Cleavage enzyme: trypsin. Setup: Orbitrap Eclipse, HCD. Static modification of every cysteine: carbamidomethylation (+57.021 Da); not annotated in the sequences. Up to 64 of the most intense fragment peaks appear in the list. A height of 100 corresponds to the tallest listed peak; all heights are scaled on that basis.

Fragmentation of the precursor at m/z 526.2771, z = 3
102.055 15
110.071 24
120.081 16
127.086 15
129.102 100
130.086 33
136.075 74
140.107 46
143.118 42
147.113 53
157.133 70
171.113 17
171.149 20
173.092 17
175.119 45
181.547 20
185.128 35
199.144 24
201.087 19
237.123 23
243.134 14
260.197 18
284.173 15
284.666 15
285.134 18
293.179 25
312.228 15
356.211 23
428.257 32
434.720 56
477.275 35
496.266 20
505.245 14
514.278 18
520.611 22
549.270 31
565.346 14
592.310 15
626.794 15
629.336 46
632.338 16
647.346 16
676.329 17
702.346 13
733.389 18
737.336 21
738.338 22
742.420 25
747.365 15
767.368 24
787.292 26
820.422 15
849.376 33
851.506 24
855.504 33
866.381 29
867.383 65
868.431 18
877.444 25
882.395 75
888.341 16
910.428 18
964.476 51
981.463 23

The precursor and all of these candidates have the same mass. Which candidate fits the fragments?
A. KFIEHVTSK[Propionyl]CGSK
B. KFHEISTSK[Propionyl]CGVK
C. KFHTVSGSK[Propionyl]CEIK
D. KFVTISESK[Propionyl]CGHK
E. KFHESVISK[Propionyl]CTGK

C, peptide KFHTVSGSK[Propionyl]CEIK. Count the b and y ions that match: 1 for A, 2 for B, 8 for C, 2 for D and 1 for E.

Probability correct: 0.90
Peaks accounted for:
102.055 E immonium
110.071 H immonium
120.081 F immonium
129.102 y1-H2O
130.086 y1-NH3
147.113 y1
260.197 y2
496.266 b4-H2O
514.278 b4
549.270 y4
733.389 y5
820.422 y6
877.444 y7
964.476 y8